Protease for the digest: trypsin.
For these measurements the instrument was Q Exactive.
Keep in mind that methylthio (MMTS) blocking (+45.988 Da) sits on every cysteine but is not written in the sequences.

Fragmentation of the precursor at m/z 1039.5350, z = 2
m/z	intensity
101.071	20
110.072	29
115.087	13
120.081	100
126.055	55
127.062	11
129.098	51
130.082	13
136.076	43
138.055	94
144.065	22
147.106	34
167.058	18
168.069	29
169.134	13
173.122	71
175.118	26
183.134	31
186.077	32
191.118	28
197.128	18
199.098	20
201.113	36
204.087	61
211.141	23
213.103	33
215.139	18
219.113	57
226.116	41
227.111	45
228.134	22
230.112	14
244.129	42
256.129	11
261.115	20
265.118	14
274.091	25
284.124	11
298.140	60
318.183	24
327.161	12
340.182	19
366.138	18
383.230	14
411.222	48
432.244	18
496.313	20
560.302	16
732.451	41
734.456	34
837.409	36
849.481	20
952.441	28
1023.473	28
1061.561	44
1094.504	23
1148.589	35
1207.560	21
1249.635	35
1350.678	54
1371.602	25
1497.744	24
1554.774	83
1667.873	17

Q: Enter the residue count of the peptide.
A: 19 residues long.

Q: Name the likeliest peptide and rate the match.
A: LPEALGFTTSPDDAYLVLR
Estimated probability: 0.90

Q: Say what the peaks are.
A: immonium F 120.081; immonium Y 136.076; y1 175.118; b2 211.141; internal PEA 298.140; internal LGF 318.183; b3 340.182; a4 383.230; b4 411.222; y6 734.456; y7 849.481; y9 1061.561; y10 1148.589; y11 1249.635; y12 1350.678; y13 1497.744; y14 1554.774; y15 1667.873

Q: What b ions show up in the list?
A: b2, b3 and b4.

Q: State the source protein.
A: PLP-dependent transferase (F0J77_06710, A0A5Y9F1U0), residues 232 to 250; the same sequence is also encoded elsewhere (other genes: 30).